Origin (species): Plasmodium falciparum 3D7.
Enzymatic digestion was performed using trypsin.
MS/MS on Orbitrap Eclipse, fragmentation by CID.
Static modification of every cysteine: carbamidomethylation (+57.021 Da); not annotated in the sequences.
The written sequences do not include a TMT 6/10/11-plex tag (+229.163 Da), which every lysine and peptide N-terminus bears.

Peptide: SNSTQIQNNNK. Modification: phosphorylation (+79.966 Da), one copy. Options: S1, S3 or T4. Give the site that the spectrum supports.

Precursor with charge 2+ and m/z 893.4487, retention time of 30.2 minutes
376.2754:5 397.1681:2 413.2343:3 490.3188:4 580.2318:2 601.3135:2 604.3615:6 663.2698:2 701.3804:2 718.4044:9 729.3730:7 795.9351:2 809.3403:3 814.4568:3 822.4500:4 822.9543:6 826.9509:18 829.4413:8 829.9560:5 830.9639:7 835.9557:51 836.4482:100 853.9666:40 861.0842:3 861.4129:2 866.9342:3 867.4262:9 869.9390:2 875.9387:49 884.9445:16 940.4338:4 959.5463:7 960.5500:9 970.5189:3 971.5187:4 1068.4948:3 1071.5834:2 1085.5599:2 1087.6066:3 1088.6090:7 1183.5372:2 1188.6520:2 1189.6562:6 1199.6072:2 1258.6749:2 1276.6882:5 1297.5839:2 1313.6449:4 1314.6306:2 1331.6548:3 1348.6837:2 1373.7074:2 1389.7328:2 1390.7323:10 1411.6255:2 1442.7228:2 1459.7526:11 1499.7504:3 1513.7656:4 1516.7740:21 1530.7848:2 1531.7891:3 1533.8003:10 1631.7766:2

The modification lies on S1, hence S(ph)NSTQIQNNNK. b1 at 397.1681 and y10 at 1389.7328 can be explained by S1 but not by S3. b1 at 397.1681, y8 at 1188.6520 and y10 at 1389.7328 can be explained by S1 but not by T4.

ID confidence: 0.99
Annotated peaks:
- 376.2754: y1
- 397.1681: b1
- 413.2343: b2-H3PO4
- 490.3188: y2
- 580.2318: b3-H2O
- 601.3135: b4-H3PO4
- 604.3615: y3
- 701.3804: y4-NH3
- 718.4044: y4
- 729.3730: b5-H3PO4
- 809.3403: b5-H2O
- 829.4413: y5-NH3
- 940.4338: b6
- 959.5463: y6
- 970.5189: b7-H3PO4
- 1068.4948: b7
- 1087.6066: y7
- 1188.6520: y8
- 1389.7328: y10